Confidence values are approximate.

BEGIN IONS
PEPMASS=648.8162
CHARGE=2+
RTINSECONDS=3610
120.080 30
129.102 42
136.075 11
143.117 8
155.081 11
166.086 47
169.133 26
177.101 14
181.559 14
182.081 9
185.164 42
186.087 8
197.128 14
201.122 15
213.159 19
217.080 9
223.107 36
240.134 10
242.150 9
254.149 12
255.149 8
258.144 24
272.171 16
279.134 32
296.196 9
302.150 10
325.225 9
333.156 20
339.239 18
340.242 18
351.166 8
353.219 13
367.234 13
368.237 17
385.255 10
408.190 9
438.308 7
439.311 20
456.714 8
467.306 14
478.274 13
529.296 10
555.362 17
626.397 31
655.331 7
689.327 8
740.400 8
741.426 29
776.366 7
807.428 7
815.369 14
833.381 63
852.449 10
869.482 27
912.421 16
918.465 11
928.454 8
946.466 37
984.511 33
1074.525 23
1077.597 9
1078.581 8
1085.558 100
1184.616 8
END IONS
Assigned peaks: [(166.086, "y1 +F"), (223.107, "y2 +G"), (351.166, "y3 +Q"), (529.296, "b5"), (689.327, "b6 +C(cam)"), (776.366, "b7 +S"), (833.381, "b8 +G"), (946.466, "b9 +L"), (1074.525, "b10 +Q"), (333.156, "y3-18"), (325.225, "b3-18"), (815.369, "b8-18"), (408.190, "b8-18^2"), (928.454, "b9-18"), (918.465, "a9"), (240.134, "internal SGL-18"), (258.144, "internal SGL"), (120.080, "F immonium")]
Plausible peptides:
1. KLTDAC(cam)SGLQGF (prob. 99%)
Elemental formula: C55H89N15O19S | Calculated mass: 1295.6180 Da | Matched intensity: 32% | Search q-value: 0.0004 | Source protein: Tubulin alpha-8 chain (TUBA8, Q9NY65) | Taxon: Homo sapiens

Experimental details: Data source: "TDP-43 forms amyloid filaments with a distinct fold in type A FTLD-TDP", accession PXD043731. The analysed material came from Homo sapiens. The study determines cryo-EM structures of assembled TDP-43 filaments from prefrontal cortex of individuals with type A FTLD-TDP. Mass spectrometry of the sarkosyl-insoluble, pronase-treated filament fraction was used to identify post-translational modifications of assembled TDP-43. The two runs are STAGE-tip fractions of chymotryptic digests; there is no control group. The proteins underwent chymotrypsin digestion. These are HCD spectra acquired on Orbitrap Eclipse.